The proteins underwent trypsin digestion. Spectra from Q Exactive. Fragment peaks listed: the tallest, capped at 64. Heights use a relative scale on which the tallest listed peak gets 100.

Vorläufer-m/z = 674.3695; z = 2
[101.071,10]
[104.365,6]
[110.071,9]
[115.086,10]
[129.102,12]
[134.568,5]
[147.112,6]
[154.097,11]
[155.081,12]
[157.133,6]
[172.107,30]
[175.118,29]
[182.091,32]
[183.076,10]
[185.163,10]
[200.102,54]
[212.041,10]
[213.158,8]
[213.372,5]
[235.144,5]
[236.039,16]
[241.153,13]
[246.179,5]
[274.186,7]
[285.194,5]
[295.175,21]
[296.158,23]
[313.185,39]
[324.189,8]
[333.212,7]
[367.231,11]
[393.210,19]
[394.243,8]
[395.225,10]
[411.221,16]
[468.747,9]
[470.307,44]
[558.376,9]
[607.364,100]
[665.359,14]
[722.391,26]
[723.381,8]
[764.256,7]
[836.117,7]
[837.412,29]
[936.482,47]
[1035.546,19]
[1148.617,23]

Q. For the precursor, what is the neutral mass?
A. Take the m/z, subtract 1.00728, multiply what remains by 2, and you get 1346.724 Da.

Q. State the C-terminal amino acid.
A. Arginine (R)

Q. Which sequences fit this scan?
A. QALVVDDHPVVR
Confidence: confident, 99%

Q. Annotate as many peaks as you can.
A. a1 101.071 | H immonium 110.071 | a2 172.107 | y1 175.118 | b2-18 182.091 | b2-17 183.076 | internal LV-28 185.163 | b2 200.102 | internal LV 213.158 | y2 274.186 | a3 285.194 | b3-18 295.175 | b3-17 296.158 | b3 313.185 | b4-18 394.243 | b4-17 395.225 | y8^2 468.747 | y4 470.307 | y5 607.364 | precursor-18^2 665.359 | y6 722.391 | y7 837.412 | y8 936.482 | y9 1035.546

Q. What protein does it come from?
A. Putative Fimbriae Z protein (NITMOv2_3919, A0A0K2GHG9), residues 3 to 14.

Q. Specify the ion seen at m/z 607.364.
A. Ion: y5. m/z: 607.364. Corresponds to the last 5 residues (HPVVR), charge 1+.

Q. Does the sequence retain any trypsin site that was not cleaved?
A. None present.

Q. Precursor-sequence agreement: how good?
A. Compared with the calculated m/z (674.3726), the error amounts to -4.6 ppm.